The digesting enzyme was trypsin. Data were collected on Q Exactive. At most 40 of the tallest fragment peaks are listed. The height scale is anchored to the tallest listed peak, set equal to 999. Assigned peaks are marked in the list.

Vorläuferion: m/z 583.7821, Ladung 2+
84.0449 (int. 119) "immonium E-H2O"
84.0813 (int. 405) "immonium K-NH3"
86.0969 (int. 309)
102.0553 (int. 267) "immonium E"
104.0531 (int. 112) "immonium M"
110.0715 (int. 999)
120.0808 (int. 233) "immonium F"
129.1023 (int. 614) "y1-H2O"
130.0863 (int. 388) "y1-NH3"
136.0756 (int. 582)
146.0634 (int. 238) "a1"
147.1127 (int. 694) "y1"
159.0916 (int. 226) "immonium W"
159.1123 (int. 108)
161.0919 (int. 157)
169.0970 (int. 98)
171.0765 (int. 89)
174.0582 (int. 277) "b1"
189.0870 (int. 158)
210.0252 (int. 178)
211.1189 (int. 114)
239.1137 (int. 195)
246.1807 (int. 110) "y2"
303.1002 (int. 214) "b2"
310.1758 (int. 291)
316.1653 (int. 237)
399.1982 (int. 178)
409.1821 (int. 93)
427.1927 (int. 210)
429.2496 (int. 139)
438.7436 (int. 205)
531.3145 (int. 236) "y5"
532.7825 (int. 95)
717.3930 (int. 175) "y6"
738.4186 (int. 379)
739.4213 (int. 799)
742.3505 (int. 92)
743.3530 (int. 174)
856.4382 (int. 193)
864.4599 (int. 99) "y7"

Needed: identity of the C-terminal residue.
Lysine [K].

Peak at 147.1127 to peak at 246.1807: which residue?
Gap of 99.0680 observed, consistent with residue mass 99.0684 for valine (V).

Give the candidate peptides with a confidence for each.
(+42.01)-MEFWGVEVK
Chance of being right: 0.99

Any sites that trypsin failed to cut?
None.

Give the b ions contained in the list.
b1 and b2.